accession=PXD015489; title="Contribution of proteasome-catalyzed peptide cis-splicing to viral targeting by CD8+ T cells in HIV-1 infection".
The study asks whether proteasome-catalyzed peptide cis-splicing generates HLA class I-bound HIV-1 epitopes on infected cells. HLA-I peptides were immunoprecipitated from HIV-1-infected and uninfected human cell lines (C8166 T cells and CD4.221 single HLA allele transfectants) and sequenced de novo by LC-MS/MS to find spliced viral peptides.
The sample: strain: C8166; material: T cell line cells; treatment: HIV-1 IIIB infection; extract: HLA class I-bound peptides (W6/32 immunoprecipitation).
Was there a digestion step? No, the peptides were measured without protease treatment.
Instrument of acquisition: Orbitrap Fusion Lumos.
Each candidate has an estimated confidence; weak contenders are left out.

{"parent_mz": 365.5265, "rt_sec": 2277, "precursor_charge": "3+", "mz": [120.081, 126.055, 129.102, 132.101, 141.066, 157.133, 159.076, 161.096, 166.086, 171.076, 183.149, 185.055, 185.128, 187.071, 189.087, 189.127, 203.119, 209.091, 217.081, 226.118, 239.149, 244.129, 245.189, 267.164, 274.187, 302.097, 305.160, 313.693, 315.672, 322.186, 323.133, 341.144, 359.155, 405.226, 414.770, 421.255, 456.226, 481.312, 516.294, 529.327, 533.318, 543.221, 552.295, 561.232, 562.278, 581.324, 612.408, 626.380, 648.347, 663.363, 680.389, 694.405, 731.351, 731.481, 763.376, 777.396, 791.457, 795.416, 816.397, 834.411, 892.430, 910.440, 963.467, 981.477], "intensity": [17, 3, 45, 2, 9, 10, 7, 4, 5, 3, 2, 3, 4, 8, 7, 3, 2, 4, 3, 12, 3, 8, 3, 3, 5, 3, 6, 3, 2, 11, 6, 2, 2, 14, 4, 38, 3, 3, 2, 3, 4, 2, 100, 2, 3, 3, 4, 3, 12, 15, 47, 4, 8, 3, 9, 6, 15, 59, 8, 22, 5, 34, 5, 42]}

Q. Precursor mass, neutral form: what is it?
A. 1093.558 Da, where the mass equals 3 times (m/z − 1.00728).

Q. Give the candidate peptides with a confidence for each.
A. LADDKMVRF
Probability correct: 0.99

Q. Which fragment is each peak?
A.
y1 166.086
y2 322.186
y3 421.255
y4 552.295
y5 680.389
y6 795.416
y7 910.440
y8 981.477
b2 185.128
y2-NH3 305.160
y5-NH3 663.363
y7-H2O 892.430
y8-H2O 963.467
a2 157.133
internal-AD-CO 159.076
internal-AD 187.071
internal-DK 244.129
internal-ADD 302.097
internal-DDK 359.155
imm(F) 120.081